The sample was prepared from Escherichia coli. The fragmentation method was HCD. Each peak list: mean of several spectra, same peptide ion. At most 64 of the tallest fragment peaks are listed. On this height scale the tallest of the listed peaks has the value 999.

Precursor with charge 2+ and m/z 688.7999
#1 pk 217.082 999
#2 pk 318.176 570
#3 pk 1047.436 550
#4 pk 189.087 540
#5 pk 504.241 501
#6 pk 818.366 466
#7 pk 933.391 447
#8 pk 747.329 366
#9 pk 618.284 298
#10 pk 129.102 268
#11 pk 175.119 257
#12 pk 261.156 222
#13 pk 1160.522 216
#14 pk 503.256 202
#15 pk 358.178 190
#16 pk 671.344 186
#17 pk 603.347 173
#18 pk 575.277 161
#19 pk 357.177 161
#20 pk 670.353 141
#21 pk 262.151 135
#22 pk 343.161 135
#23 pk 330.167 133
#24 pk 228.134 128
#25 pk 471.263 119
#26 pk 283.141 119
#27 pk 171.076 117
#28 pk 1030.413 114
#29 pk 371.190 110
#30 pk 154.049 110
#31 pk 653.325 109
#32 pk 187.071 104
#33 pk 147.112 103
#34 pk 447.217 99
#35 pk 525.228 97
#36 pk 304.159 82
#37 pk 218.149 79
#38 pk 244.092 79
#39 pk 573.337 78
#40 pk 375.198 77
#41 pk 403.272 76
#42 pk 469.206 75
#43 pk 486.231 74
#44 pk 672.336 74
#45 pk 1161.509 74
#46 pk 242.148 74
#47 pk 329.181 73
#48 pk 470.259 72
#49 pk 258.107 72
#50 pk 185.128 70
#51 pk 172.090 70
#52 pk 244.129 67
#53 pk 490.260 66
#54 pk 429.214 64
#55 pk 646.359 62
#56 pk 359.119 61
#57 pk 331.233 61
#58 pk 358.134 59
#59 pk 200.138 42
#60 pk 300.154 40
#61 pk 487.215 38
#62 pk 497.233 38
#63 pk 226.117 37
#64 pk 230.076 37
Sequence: SELNDAEDQAER
Assignment confidence: 99%
Formula: C53H85N17O26; Monoisotopic mass: 1375.5852 Da; Matched intensity: 53%; Species: Escherichia coli; Residues the ladder does not order: S1-E2
What each peak is:
* 175.119 = y(1)
* 304.159 = y(2)
* 375.198 = y(3)
* 503.256 = y(4)
* 618.284 = y(5)
* 747.329 = y(6)
* 818.366 = y(7)
* 933.391 = y(8)
* 1047.436 = y(9)
* 1160.522 = y(10)
* 217.082 = b(2)
* 330.167 = b(3)
* 486.231 = y(4)-NH3
* 1030.413 = y(9)-NH3
* 189.087 = a(2)
* 187.071 = internal DA
* 200.138 = internal LN-CO
* 228.134 = internal LN
* 230.076 = internal ND
* 244.092 = internal DQ
* 343.161 = internal LND
* 357.177 = internal ELN
* 1161.509 = y(10)+i